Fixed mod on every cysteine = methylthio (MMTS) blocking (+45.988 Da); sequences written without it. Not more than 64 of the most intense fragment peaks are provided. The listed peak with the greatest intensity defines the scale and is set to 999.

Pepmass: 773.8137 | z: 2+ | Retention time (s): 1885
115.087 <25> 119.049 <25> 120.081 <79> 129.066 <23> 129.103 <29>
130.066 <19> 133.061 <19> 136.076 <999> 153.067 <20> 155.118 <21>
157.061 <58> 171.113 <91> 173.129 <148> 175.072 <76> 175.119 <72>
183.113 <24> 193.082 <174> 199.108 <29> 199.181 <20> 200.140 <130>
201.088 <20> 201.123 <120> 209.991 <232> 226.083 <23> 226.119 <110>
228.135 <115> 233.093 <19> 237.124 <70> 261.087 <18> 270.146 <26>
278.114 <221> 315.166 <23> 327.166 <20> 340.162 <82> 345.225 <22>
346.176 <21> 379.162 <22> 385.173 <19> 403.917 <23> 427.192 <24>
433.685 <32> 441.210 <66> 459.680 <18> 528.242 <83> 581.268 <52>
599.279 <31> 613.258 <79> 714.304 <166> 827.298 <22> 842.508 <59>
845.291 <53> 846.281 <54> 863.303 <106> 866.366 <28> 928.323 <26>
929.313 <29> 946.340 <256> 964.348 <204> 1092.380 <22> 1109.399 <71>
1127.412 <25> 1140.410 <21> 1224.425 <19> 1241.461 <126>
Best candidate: TPQNSADCTYNLSS - 0.99
Formula: C61H95N17O26S2; Theoretical neutral mass: 1545.6076 Da; Mass error: +3.4 ppm; Share of listed intensity explained: 77%; Cleavages seen: 11 of 13; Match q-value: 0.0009; Observed mass: 1545.613 Da; Specificity: one end was not made by the enzyme; Order taken from the database: T1-P2
Fragment ions: 136.076 is imm. Y, 171.113 is a2, 173.129 is internal-LS-CO, 175.072 is y2-H2O, 183.113 is internal-LS-H2O, 193.082 is y2, 199.108 is b2, 200.140 is internal-NL-CO, 201.123 is internal-LS, 226.119 is internal-PQ, 228.135 is internal-NL, 278.114 is internal-YN, 315.166 is internal-NLS, 327.166 is b3, 340.162 is internal-PQN, 379.162 is internal-TYN, 427.192 is internal-PQNS, 441.210 is b4, 528.242 is b5, 581.268 is b6-H2O, 599.279 is b6, 613.258 is internal-PQNSAD, 714.304 is b7, 845.291 is b8-H2O, 846.281 is b8-NH3, 863.303 is b8, 946.340 is b9-H2O, 964.348 is b9, 1109.399 is b10-H2O, 1127.412 is b10, 1224.425 is b11-NH3, 1241.461 is b11

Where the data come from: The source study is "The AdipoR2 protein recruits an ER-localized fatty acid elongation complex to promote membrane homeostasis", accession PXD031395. The study's record names Caenorhabditis elegans and Homo sapiens. Recorded for this sample: strain: HEK293; material: cells; genotype: HA::AdipoR2 stable expression; extract: anti-HA immunoprecipitate; method: Q Exactive HF, HCD. Peptides were generated by digestion with trypsin. Fragmented using HCD.